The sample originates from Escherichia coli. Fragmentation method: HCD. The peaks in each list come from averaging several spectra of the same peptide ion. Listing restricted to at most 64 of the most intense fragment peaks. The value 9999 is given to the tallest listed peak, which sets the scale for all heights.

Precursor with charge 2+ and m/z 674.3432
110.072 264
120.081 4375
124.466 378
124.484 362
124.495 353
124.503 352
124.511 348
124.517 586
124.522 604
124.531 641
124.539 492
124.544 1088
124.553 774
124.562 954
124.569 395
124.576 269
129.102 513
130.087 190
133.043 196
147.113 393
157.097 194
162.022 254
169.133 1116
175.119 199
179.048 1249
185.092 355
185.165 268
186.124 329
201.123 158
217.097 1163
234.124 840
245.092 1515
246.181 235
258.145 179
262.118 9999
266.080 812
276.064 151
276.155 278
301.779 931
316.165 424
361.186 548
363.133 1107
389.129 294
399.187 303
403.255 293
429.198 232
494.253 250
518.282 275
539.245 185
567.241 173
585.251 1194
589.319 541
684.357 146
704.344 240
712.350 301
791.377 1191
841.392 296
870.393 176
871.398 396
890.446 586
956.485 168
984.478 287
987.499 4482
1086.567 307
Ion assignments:
  262.118 b2
  987.499 y9
  120.081 imm(F)
  245.092 b2-NH3
  585.251 int PVSDAD
  791.377 y7
  234.124 a2
  890.446 y8
  361.186 b3
  589.319 y5
  129.102 y1-H2O
  147.113 y1
  1086.567 y10
  399.187 int PVSD
  389.129 int SDAD
  403.255 y3
  276.155 y2
  518.282 y4
  494.253 y9 2+
  704.344 y6
  429.198 int DADI(me)
  130.087 y1-NH3
  258.145 y2-H2O
Suggested sequence: FNVPVSDADI(me)EK
ID confidence: 0.99
Runners-up: none found
Calculated mass: 1346.6718 Da
Share of listed intensity explained: 60%
Species: Escherichia coli
Residues whose order the peaks leave open: F1-N2